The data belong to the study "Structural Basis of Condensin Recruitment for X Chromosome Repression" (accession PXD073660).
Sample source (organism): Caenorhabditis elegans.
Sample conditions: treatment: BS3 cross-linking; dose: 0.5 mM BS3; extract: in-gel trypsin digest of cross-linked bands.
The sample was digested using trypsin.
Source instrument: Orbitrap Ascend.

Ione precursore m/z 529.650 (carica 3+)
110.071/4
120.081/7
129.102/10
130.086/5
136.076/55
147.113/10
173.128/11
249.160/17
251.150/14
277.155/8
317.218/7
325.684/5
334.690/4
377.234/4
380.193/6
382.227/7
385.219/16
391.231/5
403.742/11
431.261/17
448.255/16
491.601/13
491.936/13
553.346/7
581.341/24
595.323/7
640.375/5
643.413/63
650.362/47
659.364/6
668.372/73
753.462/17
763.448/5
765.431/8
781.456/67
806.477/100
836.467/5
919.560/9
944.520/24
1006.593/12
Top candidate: no reliable match
Observed mass: 1585.928 Da